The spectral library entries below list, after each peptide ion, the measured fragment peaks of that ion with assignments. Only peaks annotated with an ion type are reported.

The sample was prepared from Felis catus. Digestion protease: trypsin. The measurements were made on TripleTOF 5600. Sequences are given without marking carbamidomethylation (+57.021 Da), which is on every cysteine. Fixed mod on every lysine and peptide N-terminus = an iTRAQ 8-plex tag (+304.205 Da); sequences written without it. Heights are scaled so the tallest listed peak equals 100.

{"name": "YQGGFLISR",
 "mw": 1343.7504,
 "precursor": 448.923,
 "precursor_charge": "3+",
 "mzs": [101.073, 136.077, 158.093, 175.119, 245.126, 262.118, 262.151, 305.212, 358.203, 375.202, 375.237, 440.287, 468.278, 488.320, 635.395, 653.352, 693.350, 749.416, 860.456, 877.484],
 "intensities": [13.9, 100.0, 40.9, 87.1, 45.1, 27.3, 39.3, 71.2, 11.3, 14.8, 63.2, 15.9, 93.4, 77.6, 10.5, 15.3, 10.5, 38.1, 11.4, 12.0],
 "ann": ["Imm-Q", "Imm-Y", "y1-NH3", "y1", "y2-NH3", "internal GGF", "y2", "tag ion", "y3-NH3", "internal GGFL", "y3", "a1", "b1", "y4", "y5", "b3", "b4-NH3", "y7", "y8-NH3", "y8"]}
Confidence: 99%

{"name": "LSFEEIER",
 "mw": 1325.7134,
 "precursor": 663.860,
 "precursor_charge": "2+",
 "mzs": [158.090, 175.120, 287.136, 304.164, 305.211, 390.301, 417.249, 418.296, 487.315, 505.326, 546.285, 652.395, 675.331, 781.442, 822.409, 909.418, 1326.717],
 "intensities": [5.1, 20.1, 3.6, 2.7, 6.4, 2.4, 10.4, 16.2, 2.8, 4.9, 5.8, 2.4, 3.2, 3.7, 5.5, 18.0, 100.0],
 "ann": ["y1-NH3", "y1", "y2-NH3", "y2", "tag ion", "a1", "y3", "b1", "b2-H2O", "b2", "y4", "b3", "y5", "b4", "y6", "y7", "precursor"]}
Confidence: 99%

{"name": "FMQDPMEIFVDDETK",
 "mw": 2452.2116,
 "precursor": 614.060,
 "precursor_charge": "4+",
 "mzs": [102.056, 104.054, 201.106, 215.140, 229.102, 233.165, 243.134, 244.094, 247.144, 261.092, 261.161, 305.211, 358.144, 424.281, 451.315, 452.280, 471.227, 473.172, 552.365, 555.325, 583.322, 663.391, 681.402, 711.372, 796.438, 826.401, 911.455, 923.459, 1054.506, 1183.539],
 "intensities": [6.6, 11.3, 15.3, 9.6, 17.7, 6.2, 12.7, 9.7, 6.6, 9.5, 5.5, 15.7, 40.7, 19.5, 68.2, 100.0, 12.7, 10.7, 47.5, 8.1, 34.1, 8.3, 5.5, 13.8, 5.7, 86.9, 8.3, 12.4, 8.1, 22.0],
 "ann": ["Imm-E", "Imm-M", "internal PM-CO", "internal EI-CO", "internal PM", "internal IF-CO", "internal EI", "internal QD", "internal FV", "internal ME", "internal IF", "tag ion", "internal PME", "a1", "y1", "b1", "internal PMEI", "internal DPME", "y2", "a2", "b2", "y3-H2O", "y3", "b3", "y4", "b4", "y5", "b5", "b6", "b7"]}
Confidence: 99%

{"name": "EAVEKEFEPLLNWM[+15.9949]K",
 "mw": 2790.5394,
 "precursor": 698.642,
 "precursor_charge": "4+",
 "mzs": [159.091, 305.212, 434.259, 451.315, 505.296, 583.362, 598.353, 604.368, 733.400, 1294.757, 1441.836, 1570.879, 1894.068, 2008.088],
 "intensities": [59.6, 11.7, 27.3, 100.0, 20.6, 15.8, 17.6, 15.8, 12.9, 13.7, 12.2, 14.8, 10.9, 12.8],
 "ann": ["Imm-W", "tag ion", "b1", "y1", "b2", "b5 2+", "y2", "b3", "b4", "b6", "b7", "b8", "b11", "b12"]}
Confidence: 99%

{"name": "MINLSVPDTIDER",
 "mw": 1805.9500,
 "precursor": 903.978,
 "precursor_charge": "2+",
 "mzs": [175.119, 304.162, 408.256, 436.251, 549.328, 633.317, 663.383, 776.457, 845.402, 845.485, 863.493, 944.563, 962.583, 1031.509, 1258.614, 1258.654, 1354.661, 1371.726, 1371.757, 1806.956],
 "intensities": [11.2, 34.3, 3.2, 22.0, 7.1, 19.7, 6.5, 3.3, 11.0, 3.3, 6.2, 5.3, 5.2, 4.2, 7.2, 5.5, 3.0, 3.9, 3.7, 100.0],
 "ann": ["y1", "y2", "a1", "b1", "b2", "y5", "b3", "b4", "y7", "b5-H2O", "b5", "b6-H2O", "b6", "y9", "y11", "b9-NH3", "y12-NH3", "y12", "b10-NH3", "precursor"]}
Confidence: 99%